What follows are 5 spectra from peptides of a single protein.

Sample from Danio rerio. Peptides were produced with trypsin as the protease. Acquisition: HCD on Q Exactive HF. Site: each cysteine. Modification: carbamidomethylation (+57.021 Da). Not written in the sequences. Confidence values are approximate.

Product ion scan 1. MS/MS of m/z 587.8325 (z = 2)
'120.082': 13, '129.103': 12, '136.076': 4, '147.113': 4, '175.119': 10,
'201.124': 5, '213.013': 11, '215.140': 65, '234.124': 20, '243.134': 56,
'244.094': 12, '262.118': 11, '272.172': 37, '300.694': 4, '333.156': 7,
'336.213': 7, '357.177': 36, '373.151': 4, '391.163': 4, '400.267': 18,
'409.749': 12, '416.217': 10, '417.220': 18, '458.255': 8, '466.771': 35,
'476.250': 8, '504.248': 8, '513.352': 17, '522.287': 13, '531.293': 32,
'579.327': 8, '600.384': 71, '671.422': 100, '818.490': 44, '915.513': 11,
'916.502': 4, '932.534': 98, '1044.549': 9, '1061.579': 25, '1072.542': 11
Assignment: IENFASLKPR 0.99
Explained peaks:
'120.082': 13 "immonium F", '129.103': 12 "?", '136.076': 4 "?", '147.113': 4 "?", '175.119': 10 "y1",
'201.124': 5 "internal-SL", '213.013': 11 "?", '215.140': 65 "a2", '234.124': 20 "internal-NF-28", '243.134': 56 "b2",
'244.094': 12 "internal-EN", '262.118': 11 "internal-NF", '272.172': 37 "y2", '300.694': 4 "y5(2+)", '333.156': 7 "internal-NFA",
'336.213': 7 "y6(2+)", '357.177': 36 "b3", '373.151': 4 "internal-ENF-18", '391.163': 4 "internal-ENF", '400.267': 18 "y3",
'409.749': 12 "y7(2+)", '416.217': 10 "?", '417.220': 18 "?", '458.255': 8 "y8-17(2+)", '466.771': 35 "y8(2+)",
'476.250': 8 "a4", '504.248': 8 "b4", '513.352': 17 "y4", '522.287': 13 "y9-18(2+)", '531.293': 32 "y9(2+)",
'579.327': 8 "prec-17(2+)", '600.384': 71 "y5", '671.422': 100 "y6", '818.490': 44 "y7", '915.513': 11 "y8-17",
'916.502': 4 "?", '932.534': 98 "y8", '1044.549': 9 "y9-17", '1061.579': 25 "y9", '1072.542': 11 "?"

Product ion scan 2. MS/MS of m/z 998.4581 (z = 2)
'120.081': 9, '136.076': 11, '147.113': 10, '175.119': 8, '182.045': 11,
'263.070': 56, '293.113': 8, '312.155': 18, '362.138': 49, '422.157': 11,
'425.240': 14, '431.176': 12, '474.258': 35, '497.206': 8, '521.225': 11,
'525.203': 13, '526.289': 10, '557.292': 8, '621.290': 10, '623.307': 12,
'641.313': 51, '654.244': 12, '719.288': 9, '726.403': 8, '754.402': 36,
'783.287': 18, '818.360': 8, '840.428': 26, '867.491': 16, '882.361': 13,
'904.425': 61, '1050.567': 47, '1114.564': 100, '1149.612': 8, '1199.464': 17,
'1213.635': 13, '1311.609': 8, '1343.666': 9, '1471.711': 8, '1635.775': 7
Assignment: DM(ox)VYEEVPLPWM(ox)PTEK 0.99
Explained peaks:
'120.081': 9 "?", '136.076': 11 "immonium Y", '147.113': 10 "y1", '175.119': 8 "?", '182.045': 11 "?",
'263.070': 56 "b2", '293.113': 8 "internal-YE", '312.155': 18 "?", '362.138': 49 "b3", '422.157': 11 "internal-YEE",
'425.240': 14 "?", '431.176': 12 "internal-PWM(ox)", '474.258': 35 "y4", '497.206': 8 "a4", '521.225': 11 "internal-VYEE",
'525.203': 13 "b4", '526.289': 10 "?", '557.292': 8 "y5-64", '621.290': 10 "y5", '623.307': 12 "?",
'641.313': 51 "internal-PLPWM(ox)", '654.244': 12 "b5", '719.288': 9 "b6-64", '726.403': 8 "?", '754.402': 36 "?",
'783.287': 18 "b6", '818.360': 8 "b7-64", '840.428': 26 "y7-64", '867.491': 16 "?", '882.361': 13 "b7",
'904.425': 61 "y7", '1050.567': 47 "y9-64", '1114.564': 100 "y9", '1149.612': 8 "?", '1199.464': 17 "?",
'1213.635': 13 "y10", '1311.609': 8 "?", '1343.666': 9 "?", '1471.711': 8 "y12", '1635.775': 7 "?"

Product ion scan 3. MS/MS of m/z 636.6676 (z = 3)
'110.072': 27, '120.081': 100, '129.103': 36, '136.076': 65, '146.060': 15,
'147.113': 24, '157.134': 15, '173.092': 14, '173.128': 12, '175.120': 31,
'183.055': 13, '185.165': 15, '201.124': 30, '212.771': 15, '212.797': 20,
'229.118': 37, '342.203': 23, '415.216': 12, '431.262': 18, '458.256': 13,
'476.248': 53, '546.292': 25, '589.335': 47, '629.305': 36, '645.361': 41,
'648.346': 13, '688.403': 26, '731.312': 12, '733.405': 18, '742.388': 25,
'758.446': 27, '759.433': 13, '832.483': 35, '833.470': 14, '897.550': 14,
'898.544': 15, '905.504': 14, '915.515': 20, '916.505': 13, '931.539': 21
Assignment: VHATGYISSSFLVDGNLK 0.99
Explained peaks:
'110.072': 27 "immonium H", '120.081': 100 "immonium F", '129.103': 36 "y1-18", '136.076': 65 "immonium Y", '146.060': 15 "?",
'147.113': 24 "y1", '157.134': 15 "?", '173.092': 14 "internal-AT", '173.128': 12 "internal-IS-28", '175.120': 31 "?",
'183.055': 13 "?", '185.165': 15 "?", '201.124': 30 "internal-IS", '212.771': 15 "?", '212.797': 20 "?",
'229.118': 37 "?", '342.203': 23 "?", '415.216': 12 "b8(2+)", '431.262': 18 "y4", '458.256': 13 "?",
'476.248': 53 "?", '546.292': 25 "y5", '589.335': 47 "?", '629.305': 36 "b6", '645.361': 41 "y6",
'648.346': 13 "?", '688.403': 26 "?", '731.312': 12 "?", '733.405': 18 "?", '742.388': 25 "b7",
'758.446': 27 "y7", '759.433': 13 "?", '832.483': 35 "?", '833.470': 14 "?", '897.550': 14 "?",
'898.544': 15 "?", '905.504': 14 "y8", '915.515': 20 "?", '916.505': 13 "?", '931.539': 21 "?"

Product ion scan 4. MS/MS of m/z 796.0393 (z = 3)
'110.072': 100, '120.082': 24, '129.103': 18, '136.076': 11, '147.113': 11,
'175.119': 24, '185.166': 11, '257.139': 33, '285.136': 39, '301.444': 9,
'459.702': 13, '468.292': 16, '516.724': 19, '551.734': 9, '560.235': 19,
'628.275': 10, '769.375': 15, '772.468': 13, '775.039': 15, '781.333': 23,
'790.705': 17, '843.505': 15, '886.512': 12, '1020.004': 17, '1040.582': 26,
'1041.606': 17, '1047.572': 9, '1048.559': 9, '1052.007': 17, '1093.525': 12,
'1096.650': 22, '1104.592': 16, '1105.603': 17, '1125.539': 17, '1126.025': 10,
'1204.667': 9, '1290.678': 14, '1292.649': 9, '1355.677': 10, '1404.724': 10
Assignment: HFSDFFHNSYGGM(ox)ANSALVIR 0.99
Explained peaks:
'110.072': 100 "immonium H", '120.082': 24 "immonium F", '129.103': 18 "?", '136.076': 11 "immonium Y", '147.113': 11 "?",
'175.119': 24 "y1", '185.166': 11 "?", '257.139': 33 "a2", '285.136': 39 "b2", '301.444': 9 "?",
'459.702': 13 "b7(2+)", '468.292': 16 "?", '516.724': 19 "b8(2+)", '551.734': 9 "?", '560.235': 19 "b9(2+)",
'628.275': 10 "?", '769.375': 15 "?", '772.468': 13 "y7", '775.039': 15 "?", '781.333': 23 "b6",
'790.705': 17 "?", '843.505': 15 "y8", '886.512': 12 "?", '1020.004': 17 "?", '1040.582': 26 "y11-64",
'1041.606': 17 "?", '1047.572': 9 "y10", '1048.559': 9 "?", '1052.007': 17 "?", '1093.525': 12 "?",
'1096.650': 22 "?", '1104.592': 16 "y11", '1105.603': 17 "y11 M+1", '1125.539': 17 "?", '1126.025': 10 "?",
'1204.667': 9 "?", '1290.678': 14 "y13-64", '1292.649': 9 "?", '1355.677': 10 "?", '1404.724': 10 "y14-64"

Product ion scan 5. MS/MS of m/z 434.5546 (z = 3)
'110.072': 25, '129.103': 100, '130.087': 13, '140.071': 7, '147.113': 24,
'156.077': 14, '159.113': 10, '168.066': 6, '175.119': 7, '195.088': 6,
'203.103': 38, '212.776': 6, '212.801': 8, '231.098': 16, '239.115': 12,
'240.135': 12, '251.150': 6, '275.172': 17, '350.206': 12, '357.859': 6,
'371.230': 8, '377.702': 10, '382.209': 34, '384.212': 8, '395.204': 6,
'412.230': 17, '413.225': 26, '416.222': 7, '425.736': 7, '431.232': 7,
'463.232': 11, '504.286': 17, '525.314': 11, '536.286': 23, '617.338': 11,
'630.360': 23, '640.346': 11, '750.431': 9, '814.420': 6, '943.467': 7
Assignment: TEKEAAM(ox)LHGAK 0.99
Explained peaks:
'110.072': 25 "immonium H", '129.103': 100 "y1-18", '130.087': 13 "y1-17", '140.071': 7 "?", '147.113': 24 "y1",
'156.077': 14 "?", '159.113': 10 "?", '168.066': 6 "?", '175.119': 7 "?", '195.088': 6 "?",
'203.103': 38 "a2", '212.776': 6 "?", '212.801': 8 "?", '231.098': 16 "b2", '239.115': 12 "?",
'240.135': 12 "?", '251.150': 6 "?", '275.172': 17 "y3", '350.206': 12 "?", '357.859': 6 "y10(3+)",
'371.230': 8 "?", '377.702': 10 "?", '382.209': 34 "?", '384.212': 8 "?", '395.204': 6 "y4-17",
'412.230': 17 "y4", '413.225': 26 "prec-64(3+)", '416.222': 7 "?", '425.736': 7 "?", '431.232': 7 "?",
'463.232': 11 "y9-18(2+)", '504.286': 17 "y10-64(2+)", '525.314': 11 "y5", '536.286': 23 "y10(2+)", '617.338': 11 "?",
'630.360': 23 "?", '640.346': 11 "?", '750.431': 9 "y8-64", '814.420': 6 "y8", '943.467': 7 "y9"

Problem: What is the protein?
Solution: Amine oxidase (aoc2, A0A8M1N4I9).

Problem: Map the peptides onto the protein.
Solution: IENFASLKPR (284-293), HFSDFFHNSYGGMANSALVIR (431-451), VHATGYISSSFLVDGNLK (477-494), DMVYEEVPLPWMPTEK (531-546), TEKEAAMLHGAK (559-570).

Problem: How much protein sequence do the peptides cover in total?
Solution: 10% of the protein: 77 of 754 residues.